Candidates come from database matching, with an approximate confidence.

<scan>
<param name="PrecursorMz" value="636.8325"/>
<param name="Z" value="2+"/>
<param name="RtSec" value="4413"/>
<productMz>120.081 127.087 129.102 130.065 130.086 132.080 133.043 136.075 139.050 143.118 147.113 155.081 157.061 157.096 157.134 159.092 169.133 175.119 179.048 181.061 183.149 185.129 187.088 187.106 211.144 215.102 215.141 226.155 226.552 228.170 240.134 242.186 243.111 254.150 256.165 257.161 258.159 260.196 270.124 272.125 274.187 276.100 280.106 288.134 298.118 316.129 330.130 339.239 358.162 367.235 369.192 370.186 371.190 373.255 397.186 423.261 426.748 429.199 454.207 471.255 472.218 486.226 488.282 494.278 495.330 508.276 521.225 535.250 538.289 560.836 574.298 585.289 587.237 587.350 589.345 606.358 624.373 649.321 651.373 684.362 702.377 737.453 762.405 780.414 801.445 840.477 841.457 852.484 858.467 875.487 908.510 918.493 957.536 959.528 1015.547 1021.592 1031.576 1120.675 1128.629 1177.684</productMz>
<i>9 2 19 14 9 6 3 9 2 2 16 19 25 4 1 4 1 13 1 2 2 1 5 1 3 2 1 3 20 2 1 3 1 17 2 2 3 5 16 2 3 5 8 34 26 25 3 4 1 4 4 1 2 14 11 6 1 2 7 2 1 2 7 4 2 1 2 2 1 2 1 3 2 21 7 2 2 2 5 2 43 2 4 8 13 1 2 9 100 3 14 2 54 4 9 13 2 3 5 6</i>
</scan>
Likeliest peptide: EWVGVDVDVVR
Chance of being right: 99%
Alternative assignments: nothing close
Modified residues: none
Elemental formula: C57H89N15O18
Monoisotopic mass: 1271.6510 Da
Error: -0.4 ppm
Share of listed intensity explained: 53%
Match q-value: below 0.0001
Protein match: Periplasmic component of amino acid ABC-type transporter/signal transduction system (Ferpe_1931, H9UEN7)
Protein positions: 281-291
Neutral mass: 1271.650 Da
Peak annotations: {"int(VG-CO)": 129.102, "int(VG)": 157.096, "imm(W)": 159.092, "y1": 175.119, "int(VD-CO)": 187.106, "int(VD)": 215.102, "int(VGV)": 256.165, "y2-NH3": 257.161, "int(GVD)": 272.125, "y2": 274.187, "a2": 288.134, "b2-H2O": 298.118, "b2": 316.129, "int(DVD)": 330.130, "int(VGVD)": 371.190, "y3": 373.255, "b3-H2O": 397.186, "int(VDVD)": 429.199, "b4-H2O": 454.207, "y4-NH3": 471.255, "b4": 472.218, "y4": 488.282, "y5": 587.350, "y6-H2O": 684.362, "y6": 702.377, "y7": 801.445, "y8": 858.467, "y9": 957.536}

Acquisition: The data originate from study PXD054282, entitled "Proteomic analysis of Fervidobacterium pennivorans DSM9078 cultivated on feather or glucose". Sample origin: Fervidobacterium pennivorans DSM 9078. Recorded for this sample: strain: DSM 9078; genome: CP003260. Digestion protease: trypsin. The mass spectrometer was Orbitrap Exploris 480.